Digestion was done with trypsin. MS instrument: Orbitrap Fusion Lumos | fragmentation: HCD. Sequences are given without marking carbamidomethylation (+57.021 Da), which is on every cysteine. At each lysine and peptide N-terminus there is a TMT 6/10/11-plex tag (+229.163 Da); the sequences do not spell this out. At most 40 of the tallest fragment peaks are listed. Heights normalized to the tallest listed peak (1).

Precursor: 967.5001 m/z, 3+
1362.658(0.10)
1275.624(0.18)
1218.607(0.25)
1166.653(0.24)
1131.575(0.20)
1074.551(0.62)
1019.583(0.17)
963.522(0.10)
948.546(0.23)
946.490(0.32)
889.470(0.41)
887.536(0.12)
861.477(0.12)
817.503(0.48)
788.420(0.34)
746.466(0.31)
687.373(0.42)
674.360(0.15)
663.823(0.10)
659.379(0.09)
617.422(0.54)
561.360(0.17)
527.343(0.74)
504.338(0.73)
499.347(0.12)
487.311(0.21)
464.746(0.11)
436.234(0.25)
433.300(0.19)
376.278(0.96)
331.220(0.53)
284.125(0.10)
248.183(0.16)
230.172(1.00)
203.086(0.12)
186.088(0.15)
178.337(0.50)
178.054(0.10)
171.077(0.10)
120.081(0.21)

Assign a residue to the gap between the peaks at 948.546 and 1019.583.
The two peaks differ by 71.037; this matches alanine (A), residue mass 71.037.

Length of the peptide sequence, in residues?
24 residues.

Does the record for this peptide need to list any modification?
The answer is no.

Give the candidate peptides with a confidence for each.
TPVCTTGQGSGSTATVFAMAELQK
Est. probability: 99%
Other candidates: n/a

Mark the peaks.
120.081 -> imm. F, 186.088 -> int(GQ), 203.086 -> int(AM), 230.172 -> intact tag, 331.220 -> b1+, 376.278 -> y1+, 487.311 -> y2-NH3+, 499.347 -> a3+, 504.338 -> y2+, 527.343 -> b3+, 617.422 -> y3+, 659.379 -> a4+, 687.373 -> b4+, 746.466 -> y4+, 788.420 -> b5+, 817.503 -> y5+, 861.477 -> a6+, 889.470 -> b6+, 946.490 -> b7+, 948.546 -> y6+, 1019.583 -> y7+, 1074.551 -> b8+, 1131.575 -> b9+, 1166.653 -> y8+, 1218.607 -> b10+, 1275.624 -> b11+, 1362.658 -> b12+